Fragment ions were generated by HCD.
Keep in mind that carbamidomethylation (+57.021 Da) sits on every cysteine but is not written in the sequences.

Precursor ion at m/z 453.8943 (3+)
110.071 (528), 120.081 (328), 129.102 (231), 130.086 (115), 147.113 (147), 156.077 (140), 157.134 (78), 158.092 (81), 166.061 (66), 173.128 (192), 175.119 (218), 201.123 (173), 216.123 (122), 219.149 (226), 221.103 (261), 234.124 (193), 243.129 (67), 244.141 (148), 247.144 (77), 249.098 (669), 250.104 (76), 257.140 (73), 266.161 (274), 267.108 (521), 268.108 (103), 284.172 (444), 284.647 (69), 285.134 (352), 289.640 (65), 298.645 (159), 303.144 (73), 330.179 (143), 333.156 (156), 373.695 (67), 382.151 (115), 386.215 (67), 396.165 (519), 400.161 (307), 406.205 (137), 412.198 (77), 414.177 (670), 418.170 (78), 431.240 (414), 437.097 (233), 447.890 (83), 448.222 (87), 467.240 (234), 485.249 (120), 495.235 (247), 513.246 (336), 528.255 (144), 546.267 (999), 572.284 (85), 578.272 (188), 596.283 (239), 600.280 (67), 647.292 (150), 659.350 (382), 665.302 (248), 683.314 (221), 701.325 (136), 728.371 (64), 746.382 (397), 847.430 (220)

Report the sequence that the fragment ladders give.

Converting the precursor at m/z 453.8943 (3+) to neutral mass gives 1358.661 Da.

With water plus a proton (19.018) as the starting point, the y ladder from the C-terminus reads:
y1 147.113: +128.095 = K
y2 284.172: +137.059 = H
y3 431.240: +147.068 = F
y4 546.267: +115.027 = D
y5 659.350: +113.083 = L/I
y6 746.382: +87.032 = S
y7 847.430: +101.048 = T
Gap from the last y ion to MH+: 512.24 = an unresolved gap

b series (read from the N-terminus; start 1.007, a proton):
b2 267.108: +266.101 = a gap that could be E + H
b3 414.177: +147.069 = F
b4 513.246: +99.069 = V
b6 701.325: +188.079 = a gap that could be G + M, or S + T

So far the sequence reads [266.101]FVTSLDFHK, with masses in place of the unread parts. L = Leu or Ile.

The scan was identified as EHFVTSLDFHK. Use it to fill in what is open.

266.101 = EH (calculated 266.102)
Peptide mass: 1358.662 Da (calculated).

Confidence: 99%
Peaks accounted for: 110.071: immonium H, 120.081: immonium F, 129.102: y1-H2O, 130.086: y1-NH3, 147.113: y1, 173.128: int. VT-CO, 201.123: int. VT, 216.123: y3²⁺, 219.149: int. FV-CO, 247.144: int. FV, 249.098: b2-H2O, 257.140: int. HF-CO, 266.161: y2-H2O, 267.108: b2, 284.172: y2, 285.134: int. HF, 298.645: b5-H2O²⁺, 330.179: y5²⁺, 373.695: y6²⁺, 396.165: b3-H2O, 400.161: int. DFH, 414.177: b3, 431.240: y3, 447.890: p-H2O³⁺, 448.222: p-NH3³⁺, 485.249: a4, 495.235: b4-H2O, 513.246: b4, 528.255: y4-H2O, 546.267: y4, 596.283: b5-H2O, 659.350: y5, 683.314: b6-H2O, 701.325: b6, 728.371: y6-H2O, 746.382: y6, 847.430: y7